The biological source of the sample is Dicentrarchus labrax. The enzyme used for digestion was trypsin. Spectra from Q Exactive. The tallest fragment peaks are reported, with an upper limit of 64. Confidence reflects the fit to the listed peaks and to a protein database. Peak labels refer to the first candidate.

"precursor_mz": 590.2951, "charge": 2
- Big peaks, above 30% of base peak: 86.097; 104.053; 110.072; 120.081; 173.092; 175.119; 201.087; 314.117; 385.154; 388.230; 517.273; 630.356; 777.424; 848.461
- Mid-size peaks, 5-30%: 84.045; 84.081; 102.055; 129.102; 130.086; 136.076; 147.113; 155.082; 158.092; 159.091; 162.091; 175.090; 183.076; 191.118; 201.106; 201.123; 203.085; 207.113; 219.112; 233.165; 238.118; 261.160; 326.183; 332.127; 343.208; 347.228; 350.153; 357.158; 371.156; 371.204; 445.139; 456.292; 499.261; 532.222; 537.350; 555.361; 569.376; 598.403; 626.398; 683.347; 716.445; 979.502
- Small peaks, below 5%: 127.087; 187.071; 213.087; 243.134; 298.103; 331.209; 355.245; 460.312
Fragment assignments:
175.119,y1
331.209,y3
388.230,y4
517.273,y5
630.356,y6
777.424,y7
848.461,y8
979.502,y9
201.087,b2
332.127,b3
158.092,y1-NH3
371.204,y4-NH3
499.261,y5-H2O
183.076,b2-H2O
314.117,b3-H2O
385.154,b4-H2O
532.222,b5-H2O
102.055,a1
173.092,a2
175.090,internal AM-CO
187.071,internal EG
191.118,internal AF-CO
203.085,internal AM
219.112,internal AF
233.165,internal FL-CO
243.134,internal LE
261.160,internal FL
350.153,internal MAF
84.045,E-H2O immonium
86.097,L/I immonium
104.053,M immonium
120.081,F immonium
ID: EAMAFLEGGVR - firm, 99%
Modifications: none
Chemical formula: C51H82N14O16S
Error: +0.2 ppm
Intensity explained: 77%
Taxon: Dicentrarchus labrax
Residues the ladder does not order: E1-A2, G9-V10